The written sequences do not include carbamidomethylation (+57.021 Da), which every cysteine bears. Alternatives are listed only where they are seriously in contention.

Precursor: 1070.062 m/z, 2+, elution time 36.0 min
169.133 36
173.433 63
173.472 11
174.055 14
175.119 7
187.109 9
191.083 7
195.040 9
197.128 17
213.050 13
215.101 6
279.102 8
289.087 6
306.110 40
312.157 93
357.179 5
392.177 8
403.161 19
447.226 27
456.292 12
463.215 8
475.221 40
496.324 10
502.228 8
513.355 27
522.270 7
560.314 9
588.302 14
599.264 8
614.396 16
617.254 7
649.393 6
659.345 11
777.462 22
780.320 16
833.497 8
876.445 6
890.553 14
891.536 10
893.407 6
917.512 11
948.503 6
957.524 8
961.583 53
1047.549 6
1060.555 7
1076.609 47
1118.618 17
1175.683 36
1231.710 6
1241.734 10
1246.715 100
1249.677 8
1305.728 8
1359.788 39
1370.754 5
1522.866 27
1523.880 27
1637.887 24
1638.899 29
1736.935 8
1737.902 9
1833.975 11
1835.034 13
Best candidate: DW(+3.99)PVDYIAVDAIYTPIRK
Confidence: 90%
Molecular formula: C100H151N23O29 | Monoisotopic mass: 2138.1048 Da | Share of listed intensity explained: 70% | Cleavages seen: 13 of 17 | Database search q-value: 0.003 | From protein: DNA-directed RNA polymerase subunit alpha (rpoA, Q8RE44) | Residues: 160-177
Peaks accounted for: {"y4": 513.355, "y5": 614.396, "y6": 777.462, "y7": 890.553, "y8": 961.583, "y9": 1076.609, "y10": 1175.683, "y11": 1246.715, "y12": 1359.788, "y13": 1522.866, "y14": 1637.887, "y15": 1736.935, "y16": 1833.975, "y16++": 917.512, "b2": 306.110, "b3": 403.161, "b4": 502.228, "b5": 617.254, "b6": 780.320, "b7": 893.407, "y4-NH3": 496.324, "PV-CO internal": 169.133, "VD-CO internal": 187.109, "PV internal": 197.128, "VD internal": 215.101, "PVD internal": 312.157, "AVDA internal": 357.179, "DYIA internal": 463.215, "PVDY internal": 475.221, "PVDYI internal": 588.302, "y13 iso1": 1523.880, "y14 iso1": 1638.899}

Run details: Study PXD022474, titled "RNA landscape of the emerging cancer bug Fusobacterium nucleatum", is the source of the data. Species sampled: Fusobacterium nucleatum subsp. nucleatum ATCC 23726. Recorded for this sample: strain: ATCC 23726. The peptides result from digestion with trypsin. MS instrument: Orbitrap Fusion | fragmentation: HCD.